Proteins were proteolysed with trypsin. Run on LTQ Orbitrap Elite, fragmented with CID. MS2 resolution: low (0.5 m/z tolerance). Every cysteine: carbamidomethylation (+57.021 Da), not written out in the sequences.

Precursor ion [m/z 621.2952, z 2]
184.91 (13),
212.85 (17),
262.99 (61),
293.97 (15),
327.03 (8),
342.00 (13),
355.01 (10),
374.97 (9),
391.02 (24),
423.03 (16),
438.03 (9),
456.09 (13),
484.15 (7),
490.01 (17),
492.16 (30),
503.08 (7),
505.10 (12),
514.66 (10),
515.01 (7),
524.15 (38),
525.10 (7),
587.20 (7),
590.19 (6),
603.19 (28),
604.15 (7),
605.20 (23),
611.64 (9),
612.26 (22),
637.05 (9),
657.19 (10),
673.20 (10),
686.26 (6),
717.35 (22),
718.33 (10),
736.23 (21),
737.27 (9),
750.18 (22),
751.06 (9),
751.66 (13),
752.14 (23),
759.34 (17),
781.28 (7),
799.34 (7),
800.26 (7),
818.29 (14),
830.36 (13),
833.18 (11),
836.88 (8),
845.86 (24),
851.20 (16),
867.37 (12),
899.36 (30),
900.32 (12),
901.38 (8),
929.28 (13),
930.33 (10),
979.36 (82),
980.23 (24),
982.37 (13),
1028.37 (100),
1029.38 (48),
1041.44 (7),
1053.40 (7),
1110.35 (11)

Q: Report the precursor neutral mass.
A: 1240.576 Da. Working: subtract the proton mass 1.00728 from the m/z, then multiply by 2.

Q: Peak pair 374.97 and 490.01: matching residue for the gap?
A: The two peaks differ by 115.04; this matches aspartate (D), residue mass 115.03.

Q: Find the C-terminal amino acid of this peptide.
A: Phenylalanine, symbol F.

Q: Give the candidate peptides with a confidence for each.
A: MGADDFITKPF
Confidence: 0.99
Also possible: none found

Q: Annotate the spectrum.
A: y2 (262.99); b4 (374.97); y3 (391.02); b5 (490.01); y4 (492.16); y5-18 (587.20); y5 (605.20); precursor-18(2+) (612.26); b6 (637.05); b7 (750.18); b7 iso1 (751.06); b8-18 (833.18); b8 (851.20); y7 (867.37); b9 (979.36); b9 iso1 (980.23); y8 (982.37); y9 (1053.40); y10 (1110.35)